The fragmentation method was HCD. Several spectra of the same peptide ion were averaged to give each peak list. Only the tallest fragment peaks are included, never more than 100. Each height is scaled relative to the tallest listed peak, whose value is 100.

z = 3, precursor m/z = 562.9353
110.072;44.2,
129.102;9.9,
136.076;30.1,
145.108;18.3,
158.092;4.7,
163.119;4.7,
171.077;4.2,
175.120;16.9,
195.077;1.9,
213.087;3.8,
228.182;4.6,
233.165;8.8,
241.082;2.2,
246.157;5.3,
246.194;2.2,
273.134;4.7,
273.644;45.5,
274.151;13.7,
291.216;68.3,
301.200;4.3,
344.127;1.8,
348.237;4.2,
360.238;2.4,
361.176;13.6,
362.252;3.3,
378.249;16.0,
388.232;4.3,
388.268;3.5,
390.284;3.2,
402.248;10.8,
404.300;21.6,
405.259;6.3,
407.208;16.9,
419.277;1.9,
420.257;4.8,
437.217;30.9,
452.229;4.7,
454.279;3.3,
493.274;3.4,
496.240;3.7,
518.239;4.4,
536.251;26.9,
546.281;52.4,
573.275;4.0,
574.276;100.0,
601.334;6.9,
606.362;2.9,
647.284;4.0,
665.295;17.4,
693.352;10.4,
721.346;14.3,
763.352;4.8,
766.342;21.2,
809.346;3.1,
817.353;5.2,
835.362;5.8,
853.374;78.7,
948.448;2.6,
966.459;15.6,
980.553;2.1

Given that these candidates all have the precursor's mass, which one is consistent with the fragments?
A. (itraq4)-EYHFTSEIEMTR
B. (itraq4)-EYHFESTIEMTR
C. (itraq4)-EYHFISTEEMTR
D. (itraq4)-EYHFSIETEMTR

Answer: C

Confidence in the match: high, 99%
Identified fragments: imm H 110.072, imm Y 136.076, whole tag 145.108, y1-NH3 158.092, y1 175.120, a1 246.157, b1 274.151, b4++ 361.176, y3 407.208, b2 437.217, b6-H2O++ 452.229, y4-H2O 518.239, y4 536.251, a3 546.281, b3 574.276, y5-H2O 647.284, y5 665.295, a4 693.352, b4 721.346, y6 766.342, y7-H2O 835.362, y7 853.374, y8-H2O 948.448, y8 966.459